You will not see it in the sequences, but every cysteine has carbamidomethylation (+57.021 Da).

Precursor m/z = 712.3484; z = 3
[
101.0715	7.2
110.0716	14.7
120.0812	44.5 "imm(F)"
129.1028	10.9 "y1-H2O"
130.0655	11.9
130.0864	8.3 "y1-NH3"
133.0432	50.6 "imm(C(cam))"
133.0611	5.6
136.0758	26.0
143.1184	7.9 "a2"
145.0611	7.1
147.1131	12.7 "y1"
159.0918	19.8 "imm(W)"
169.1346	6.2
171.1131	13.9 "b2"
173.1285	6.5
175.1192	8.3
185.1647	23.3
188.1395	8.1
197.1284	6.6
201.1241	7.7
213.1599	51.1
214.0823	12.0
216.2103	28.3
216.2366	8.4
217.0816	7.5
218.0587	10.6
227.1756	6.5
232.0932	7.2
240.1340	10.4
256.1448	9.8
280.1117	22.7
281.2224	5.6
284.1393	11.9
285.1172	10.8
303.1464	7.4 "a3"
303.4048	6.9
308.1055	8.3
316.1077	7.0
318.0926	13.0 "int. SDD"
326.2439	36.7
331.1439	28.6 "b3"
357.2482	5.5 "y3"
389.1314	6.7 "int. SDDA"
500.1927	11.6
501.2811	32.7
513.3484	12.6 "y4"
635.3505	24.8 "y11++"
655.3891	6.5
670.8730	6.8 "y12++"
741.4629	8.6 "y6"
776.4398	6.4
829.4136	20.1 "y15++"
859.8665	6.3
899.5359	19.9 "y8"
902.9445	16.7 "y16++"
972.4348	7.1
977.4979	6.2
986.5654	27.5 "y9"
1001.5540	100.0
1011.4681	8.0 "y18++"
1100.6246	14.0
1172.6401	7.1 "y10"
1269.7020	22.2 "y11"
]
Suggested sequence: LGCFSDDAPWSGTLDRPLK
Estimated probability: 0.99
Next best: none found
Theoretical neutral mass: 2134.0153 Da
Bond coverage: 13 of 18
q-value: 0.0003
Neutral mass: 2134.023 Da
Residues whose order the peaks leave open: S5-D7, G12-T13, L14-D15, P17-L18

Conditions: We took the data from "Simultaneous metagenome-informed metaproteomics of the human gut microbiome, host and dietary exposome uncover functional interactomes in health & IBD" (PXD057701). Organisms in this study: Homo sapiens and Mus musculus. Digestion protease: trypsin. Acquired with HCD fragmentation.